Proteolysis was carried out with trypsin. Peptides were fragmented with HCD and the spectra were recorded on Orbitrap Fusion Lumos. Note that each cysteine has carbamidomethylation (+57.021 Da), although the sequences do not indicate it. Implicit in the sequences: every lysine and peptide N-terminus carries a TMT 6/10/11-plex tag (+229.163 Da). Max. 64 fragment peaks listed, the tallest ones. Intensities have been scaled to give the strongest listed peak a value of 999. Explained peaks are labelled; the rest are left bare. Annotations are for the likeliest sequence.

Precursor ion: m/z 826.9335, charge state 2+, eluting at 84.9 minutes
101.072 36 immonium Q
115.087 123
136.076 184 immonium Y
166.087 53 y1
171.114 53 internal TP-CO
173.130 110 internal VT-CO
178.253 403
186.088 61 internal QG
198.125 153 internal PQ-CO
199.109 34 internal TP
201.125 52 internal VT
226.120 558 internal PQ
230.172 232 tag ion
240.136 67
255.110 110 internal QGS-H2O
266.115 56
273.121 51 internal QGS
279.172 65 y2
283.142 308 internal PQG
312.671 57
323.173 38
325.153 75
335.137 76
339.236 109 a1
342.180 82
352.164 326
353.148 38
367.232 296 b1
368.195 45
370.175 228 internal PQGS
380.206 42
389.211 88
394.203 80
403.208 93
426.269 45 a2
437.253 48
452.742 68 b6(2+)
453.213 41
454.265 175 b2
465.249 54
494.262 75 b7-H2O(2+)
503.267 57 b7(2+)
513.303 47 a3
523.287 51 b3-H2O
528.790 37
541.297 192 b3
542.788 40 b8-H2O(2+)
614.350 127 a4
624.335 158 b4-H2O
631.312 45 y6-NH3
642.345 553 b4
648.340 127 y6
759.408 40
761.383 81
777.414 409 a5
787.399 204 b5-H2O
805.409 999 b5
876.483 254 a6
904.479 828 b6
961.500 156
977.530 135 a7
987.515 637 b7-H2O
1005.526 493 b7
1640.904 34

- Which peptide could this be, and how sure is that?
  HSSTYVTPQGSLF, very strong